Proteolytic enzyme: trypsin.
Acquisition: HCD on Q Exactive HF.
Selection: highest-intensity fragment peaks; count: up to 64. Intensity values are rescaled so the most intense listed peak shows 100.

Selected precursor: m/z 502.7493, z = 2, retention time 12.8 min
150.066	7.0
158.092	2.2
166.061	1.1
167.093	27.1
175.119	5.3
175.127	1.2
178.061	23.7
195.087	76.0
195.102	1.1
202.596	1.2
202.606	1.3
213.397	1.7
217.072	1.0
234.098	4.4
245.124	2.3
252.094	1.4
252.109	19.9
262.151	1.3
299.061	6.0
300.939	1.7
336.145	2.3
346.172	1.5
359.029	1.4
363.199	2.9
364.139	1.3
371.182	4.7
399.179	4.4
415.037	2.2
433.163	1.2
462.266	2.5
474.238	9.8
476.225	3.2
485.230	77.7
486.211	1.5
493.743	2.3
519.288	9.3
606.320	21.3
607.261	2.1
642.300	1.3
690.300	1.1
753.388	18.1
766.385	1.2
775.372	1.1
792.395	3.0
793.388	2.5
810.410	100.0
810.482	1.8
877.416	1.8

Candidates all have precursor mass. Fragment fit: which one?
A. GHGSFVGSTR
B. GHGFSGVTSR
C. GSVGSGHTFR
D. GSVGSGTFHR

(B)
How many b and y ions does each candidate match? 10 for A, 14 for B, 2 for C and 2 for D.

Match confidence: very strong, 99%
Explained peaks:
175.12,y1+
262.15,y2+
363.20,y3+
462.27,y4+
519.29,y5+
606.32,y6+
753.39,y7+
810.41,y8+
474.24,y9++
195.09,b2+
252.11,b3+
399.18,b4+
486.21,b5+
642.30,b7+
158.09,y1-NH3+
245.12,y2-NH3+
346.17,y3-NH3+
792.40,y8-H2O+
793.39,y8-NH3+
234.10,b3-H2O+
167.09,a2+
371.18,a4+
493.74,p-H2O++